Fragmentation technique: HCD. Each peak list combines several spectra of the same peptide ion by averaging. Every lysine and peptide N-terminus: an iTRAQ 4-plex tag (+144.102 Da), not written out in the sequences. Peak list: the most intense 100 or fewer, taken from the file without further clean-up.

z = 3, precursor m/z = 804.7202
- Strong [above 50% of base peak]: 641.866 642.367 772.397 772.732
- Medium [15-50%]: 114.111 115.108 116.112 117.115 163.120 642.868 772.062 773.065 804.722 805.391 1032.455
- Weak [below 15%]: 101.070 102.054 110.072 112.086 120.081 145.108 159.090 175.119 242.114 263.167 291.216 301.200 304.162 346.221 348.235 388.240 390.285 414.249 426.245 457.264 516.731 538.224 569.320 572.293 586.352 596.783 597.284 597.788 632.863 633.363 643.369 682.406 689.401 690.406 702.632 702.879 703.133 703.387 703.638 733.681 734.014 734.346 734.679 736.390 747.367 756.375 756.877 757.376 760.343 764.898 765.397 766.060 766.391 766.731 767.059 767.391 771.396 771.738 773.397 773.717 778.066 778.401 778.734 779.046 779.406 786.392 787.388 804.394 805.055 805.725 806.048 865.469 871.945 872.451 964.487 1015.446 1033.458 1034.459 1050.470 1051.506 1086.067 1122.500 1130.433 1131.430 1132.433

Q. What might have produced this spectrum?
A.
1) SRS(ph)DVDMDPGSATAVLGPTRR	secure, 98%

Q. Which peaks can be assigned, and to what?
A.
| m/z | ion |
|---|---|
| 112.086 | Imm-R-NH3 |
| 114.111 | reporter ion |
| 115.108 | reporter ion |
| 116.112 | reporter ion |
| 117.115 | reporter ion |
| 145.108 | whole tag |
| 175.119 | y1 |
| 242.114 | int(PGS) |
| 388.240 | b2 |
| 457.264 | b3-H3PO4 |
| 516.731 | b8-H3PO4 2+ |
| 538.224 | b3-NH3 |
| 569.320 | y5-NH3 |
| 572.293 | b4-H3PO4 |
| 586.352 | y5 |
| 632.863 | y13-H2O 2+ |
| 633.363 | y13-NH3 2+ |
| 641.866 | y13 2+ |
| 642.367 | y13 2+ 13C |
| 642.868 | y13 2+ 13C2 |
| 643.369 | y13 2+ 13C3 |
| 682.406 | y6-NH3 |
| 756.375 | y15-NH3 2+ |
| 756.877 | y15-NH3 2+ 13C |
| 757.376 | y15-NH3 2+ 13C2 |
| 764.898 | y15 2+ |
| 765.397 | y15 2+ 13C |
| 772.062 | p-H3PO4 3+ |
| 772.397 | p-H3PO4 3+ 13C |
| 772.732 | p-H3PO4 3+ 13C2 |
| 773.065 | p-H3PO4 3+ 13C3 |
| 786.392 | b6-H3PO4 |
| 787.388 | b6-H3PO4 13C |
| 804.722 | p 3+ |
| 805.055 | p 3+ 13C |
| 805.391 | p 3+ 13C2 |
| 805.725 | p 3+ 13C3 |
| 871.945 | y17 2+ |
| 872.451 | y17 2+ 13C |
| 1032.455 | b8-H3PO4 |
| 1033.458 | b8-H3PO4 13C |
| 1034.459 | b8-H3PO4 13C2 |
| 1130.433 | b8 |
| 1131.430 | b8 13C |
| 1132.433 | b8 13C2 |

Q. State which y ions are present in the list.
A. y1, y5, y13, y15 and y17.

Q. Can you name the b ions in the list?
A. b2 and b8.

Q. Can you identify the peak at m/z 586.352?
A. At m/z 586.352: y5, corresponding to the last 5 residues (GPTRR), charge 1+.